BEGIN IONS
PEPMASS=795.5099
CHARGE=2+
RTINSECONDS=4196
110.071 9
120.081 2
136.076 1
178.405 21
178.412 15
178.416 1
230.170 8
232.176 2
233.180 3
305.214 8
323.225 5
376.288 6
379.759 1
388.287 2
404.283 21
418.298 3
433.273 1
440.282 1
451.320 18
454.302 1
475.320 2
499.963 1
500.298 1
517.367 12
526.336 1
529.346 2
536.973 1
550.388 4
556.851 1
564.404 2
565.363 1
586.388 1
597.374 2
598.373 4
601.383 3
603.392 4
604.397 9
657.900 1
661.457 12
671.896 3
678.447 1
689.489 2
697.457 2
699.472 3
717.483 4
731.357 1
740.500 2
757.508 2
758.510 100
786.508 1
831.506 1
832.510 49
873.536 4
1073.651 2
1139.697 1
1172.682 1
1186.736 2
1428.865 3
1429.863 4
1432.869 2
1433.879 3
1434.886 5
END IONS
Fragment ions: 451.32 y(1)+ +K[TMTpro], 564.40 y(2)+ +I, 661.46 y(3)+ +P, 758.51 y(4)+ +P, 379.76 y(4)++, 873.54 y(5)+ +D, 1073.65 y(7)+ +SL, 1186.74 y(8)+ +I, 404.28 b(1)+ +[TMTpro]-V, 517.37 b(2)+ +I, 604.40 b(3)+ +S, 717.48 b(4)+ +L, 832.51 b(5)+ +D, 1139.70 b(8)+ +PPI, 740.50 y(4)-H2O+, 586.39 b(3)-H2O+, 699.47 b(4)-H2O+, 376.29 a(1)+, 689.49 a(4)+, 786.51 precursor-H2O++, 305.21 whole tag
Leading candidate: [TMTpro]-VISLDPPIK[TMTpro]
Assignment confidence: 99%
Runners-up: none
Elemental formula: C62[13C]14H130N12[15N]4O19; Matched intensity: 67%; Bonds covered: 8 of 8; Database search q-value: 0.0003; From protein: FACT complex subunit SSRP1 (SSRP1, Q08945); Protein positions: 256-264; Precursor neutral mass: 1589.005 Da

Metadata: Taxonomy: Homo sapiens. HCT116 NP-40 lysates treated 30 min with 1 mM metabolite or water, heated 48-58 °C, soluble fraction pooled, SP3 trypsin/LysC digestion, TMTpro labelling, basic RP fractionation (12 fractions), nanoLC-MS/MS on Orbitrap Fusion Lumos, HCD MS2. Sample conditions: strain: HCT116; material: cell lysate; extract: soluble fraction after 48-58 °C heat gradient; multiplexed treatments: water control, O-acetyl-ADP-ribose, ADP-ribose, nicotinamide, NAD, AMP (1 mM each). The enzyme used for digestion was trypsin. Peptides were fragmented with HCD and the spectra were recorded on Orbitrap Fusion Lumos.